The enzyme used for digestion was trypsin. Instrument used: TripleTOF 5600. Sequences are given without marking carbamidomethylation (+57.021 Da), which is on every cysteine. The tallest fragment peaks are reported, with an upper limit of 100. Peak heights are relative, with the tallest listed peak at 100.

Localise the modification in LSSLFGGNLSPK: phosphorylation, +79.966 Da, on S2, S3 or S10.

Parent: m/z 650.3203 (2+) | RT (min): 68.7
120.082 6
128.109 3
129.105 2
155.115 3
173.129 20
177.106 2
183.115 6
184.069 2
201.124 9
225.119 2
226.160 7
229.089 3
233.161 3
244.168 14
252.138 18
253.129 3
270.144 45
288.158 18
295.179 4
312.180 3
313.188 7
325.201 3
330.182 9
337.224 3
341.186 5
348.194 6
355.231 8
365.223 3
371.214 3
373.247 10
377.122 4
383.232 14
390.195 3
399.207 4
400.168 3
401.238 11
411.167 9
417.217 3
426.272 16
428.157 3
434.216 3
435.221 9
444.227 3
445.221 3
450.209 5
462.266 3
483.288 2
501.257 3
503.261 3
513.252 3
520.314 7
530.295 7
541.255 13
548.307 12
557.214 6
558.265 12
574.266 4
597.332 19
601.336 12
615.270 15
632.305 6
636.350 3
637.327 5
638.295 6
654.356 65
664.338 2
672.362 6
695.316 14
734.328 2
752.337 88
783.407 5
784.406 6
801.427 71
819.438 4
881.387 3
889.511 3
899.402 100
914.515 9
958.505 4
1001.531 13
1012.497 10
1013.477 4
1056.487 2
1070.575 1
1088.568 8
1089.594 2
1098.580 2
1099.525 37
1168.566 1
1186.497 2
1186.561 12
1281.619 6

Ion(s) b3 at 288.158, y7 at 752.337 and y8 at 899.402: match for S10, no match for S3. A modification at S10 accounts for y7 at 752.337, y8 at 899.402 and y10 at 1099.525, whereas one at S2 does not. The modified residue is S10: LSSLFGGNLS[+79.9663]PK.

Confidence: confident
Peak assignments:
ion	m/z
y8	899.402
y7	752.337
y8-H3PO4	801.427
y7-H3PO4	654.356
b3-H2O	270.144
y10	1099.525
a2	173.129
y6-H3PO4	597.332
b3	288.158
y4-H3PO4	426.272
y2	244.168
y6	695.316
b4-H2O	383.232
y10-H2O++	541.255
y10-H3PO4	1001.531
b5	548.307
y11	1186.561
prec-H3PO4++	601.336
b4	401.238
y9	1012.497
a4	373.247
b2	201.124
y9-H3PO4	914.515
int SLF-H2O	330.182
y3	411.167
y11-H3PO4	1088.568
a5	520.314
y3-H3PO4	313.188
b5-H2O	530.295
b2-H2O	183.115
int SLF	348.194
y5	638.295
imm(F)	120.082
y8++	450.209
b10-H3PO4	958.505
y8-H2O	881.387
y7-H2O	734.328
b10	1056.487
y11-H2O	1168.566